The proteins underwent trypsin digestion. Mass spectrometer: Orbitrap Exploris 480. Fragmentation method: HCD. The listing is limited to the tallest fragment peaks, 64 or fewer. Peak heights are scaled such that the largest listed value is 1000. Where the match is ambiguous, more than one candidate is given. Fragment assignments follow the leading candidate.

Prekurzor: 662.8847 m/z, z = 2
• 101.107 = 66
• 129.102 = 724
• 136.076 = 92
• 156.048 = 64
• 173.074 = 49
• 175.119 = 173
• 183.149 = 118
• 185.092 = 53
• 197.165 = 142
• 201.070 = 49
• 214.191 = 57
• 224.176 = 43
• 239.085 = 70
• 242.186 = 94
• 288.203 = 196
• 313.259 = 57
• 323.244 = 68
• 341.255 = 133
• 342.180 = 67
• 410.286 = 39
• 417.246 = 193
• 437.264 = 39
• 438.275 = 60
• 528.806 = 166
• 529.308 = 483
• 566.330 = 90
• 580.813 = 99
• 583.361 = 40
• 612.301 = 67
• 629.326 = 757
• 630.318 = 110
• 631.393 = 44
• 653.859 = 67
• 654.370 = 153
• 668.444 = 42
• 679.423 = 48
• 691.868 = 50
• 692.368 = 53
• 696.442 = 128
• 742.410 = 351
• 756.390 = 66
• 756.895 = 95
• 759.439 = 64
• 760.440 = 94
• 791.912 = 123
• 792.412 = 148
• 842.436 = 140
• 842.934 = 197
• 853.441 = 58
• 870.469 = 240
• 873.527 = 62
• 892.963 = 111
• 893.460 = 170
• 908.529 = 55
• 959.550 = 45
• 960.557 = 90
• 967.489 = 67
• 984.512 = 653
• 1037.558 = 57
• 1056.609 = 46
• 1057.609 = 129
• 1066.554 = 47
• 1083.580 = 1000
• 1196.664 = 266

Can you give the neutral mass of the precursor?
The value is 1323.755 Da, the product of (m/z − 1.00728) and 2.

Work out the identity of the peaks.
ion	m/z
y1 +R	175.119
y2 +L	288.203
y3 +E	417.246
y5 +PD	629.326
y6 +L	742.410
y7 +Q	870.469
y8 +N	984.512
y9 +V	1083.580
y10 +I	1196.664
b2 +KI	242.186
b3 +V	341.255
b5 +NQ	583.361
b6 +L	696.442
b8 +PD	908.529
b9 +E	1037.558
y5-NH3	612.301
y7-NH3	853.441
y8-NH3	967.489
y9-NH3	1066.554
b2-H2O	224.176
b3-H2O	323.244
b4-NH3	438.275
b5-NH3	566.330
a1	101.107
a2	214.191
a3	313.259
a6	668.444
precursor-NH3++	654.370
internal-VNQ	342.180

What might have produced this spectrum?
KIVNQLPDELR (0.99)

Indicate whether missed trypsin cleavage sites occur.
Uncut after K1; total 1.